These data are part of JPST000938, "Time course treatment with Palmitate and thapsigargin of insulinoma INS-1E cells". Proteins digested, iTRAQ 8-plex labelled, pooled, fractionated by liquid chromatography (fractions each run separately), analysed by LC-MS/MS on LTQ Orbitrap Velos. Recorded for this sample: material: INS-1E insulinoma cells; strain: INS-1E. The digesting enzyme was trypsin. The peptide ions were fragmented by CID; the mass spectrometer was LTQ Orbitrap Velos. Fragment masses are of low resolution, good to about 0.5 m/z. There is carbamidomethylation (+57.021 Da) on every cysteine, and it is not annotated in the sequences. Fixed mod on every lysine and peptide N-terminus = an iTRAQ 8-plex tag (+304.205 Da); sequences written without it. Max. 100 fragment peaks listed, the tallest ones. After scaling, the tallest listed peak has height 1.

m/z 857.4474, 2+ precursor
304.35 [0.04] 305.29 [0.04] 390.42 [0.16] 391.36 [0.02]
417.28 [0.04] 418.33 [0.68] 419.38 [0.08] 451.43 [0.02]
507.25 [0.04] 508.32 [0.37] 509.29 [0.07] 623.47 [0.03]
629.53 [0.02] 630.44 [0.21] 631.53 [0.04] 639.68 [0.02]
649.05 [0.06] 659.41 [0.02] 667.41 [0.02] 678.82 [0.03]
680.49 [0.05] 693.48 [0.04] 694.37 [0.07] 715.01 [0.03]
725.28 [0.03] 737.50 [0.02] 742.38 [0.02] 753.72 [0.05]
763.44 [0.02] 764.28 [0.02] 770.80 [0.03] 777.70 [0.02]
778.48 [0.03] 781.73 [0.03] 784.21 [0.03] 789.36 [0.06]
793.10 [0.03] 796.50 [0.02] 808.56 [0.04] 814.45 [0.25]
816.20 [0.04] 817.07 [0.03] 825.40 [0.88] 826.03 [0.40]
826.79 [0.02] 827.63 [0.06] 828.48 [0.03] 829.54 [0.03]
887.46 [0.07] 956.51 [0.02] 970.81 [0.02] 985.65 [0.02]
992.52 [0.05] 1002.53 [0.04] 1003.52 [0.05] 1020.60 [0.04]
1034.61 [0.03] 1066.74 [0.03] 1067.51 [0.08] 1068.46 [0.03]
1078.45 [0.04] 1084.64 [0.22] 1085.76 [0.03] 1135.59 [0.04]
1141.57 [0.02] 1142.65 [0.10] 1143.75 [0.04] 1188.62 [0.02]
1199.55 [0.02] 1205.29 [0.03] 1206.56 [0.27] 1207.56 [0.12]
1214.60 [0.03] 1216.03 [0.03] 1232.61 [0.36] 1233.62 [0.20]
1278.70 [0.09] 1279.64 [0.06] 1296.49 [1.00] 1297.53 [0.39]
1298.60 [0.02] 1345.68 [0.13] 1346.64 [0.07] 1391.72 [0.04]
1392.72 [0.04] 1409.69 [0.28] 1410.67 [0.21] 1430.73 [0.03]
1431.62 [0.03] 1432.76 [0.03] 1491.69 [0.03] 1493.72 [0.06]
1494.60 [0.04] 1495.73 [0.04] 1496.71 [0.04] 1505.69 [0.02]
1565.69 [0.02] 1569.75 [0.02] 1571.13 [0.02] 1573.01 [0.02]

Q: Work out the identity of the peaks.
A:
m/z 451.43: y1 +K
m/z 508.32: y2 +G
m/z 623.47: y3 +D
m/z 680.49: y4 +G
m/z 956.51: y6 +EM(ox)
m/z 1084.64: y7 +Q
m/z 1199.55: y8 +D
m/z 1296.49: y9 +P
m/z 418.33: b1 +L
m/z 630.44: b3 +PD
m/z 887.46: b5 +QE
m/z 1034.61: b6 +M(ox)
m/z 1206.56: b8 +GD
m/z 1067.51: y7-NH3
m/z 1278.70: y9-H2O
m/z 1188.62: b8-H2O
m/z 390.42: a1
m/z 419.38: b1 13C
m/z 509.29: y2 13C
m/z 631.53: b3 13C
m/z 1068.46: y7-NH3 13C
m/z 1085.76: y7 13C
m/z 1207.56: b8 13C
m/z 1297.53: y9 13C

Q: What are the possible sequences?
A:
1. LPDQEM(ox)GDGK: 99%

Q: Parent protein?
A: Brefeldin A-inhibited guanine nucleotide-exchange protein 2 (Arfgef2, Q7TSU1, Rattus norvegicus), residues 603 to 612.

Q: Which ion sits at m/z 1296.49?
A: m/z: 1296.49 | Ion: y9 | Description: the last 9 residues (PDQEMGDGK), charge 1+

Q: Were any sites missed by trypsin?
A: No missed sites.

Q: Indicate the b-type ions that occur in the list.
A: b1, b3, b5, b6 and b8.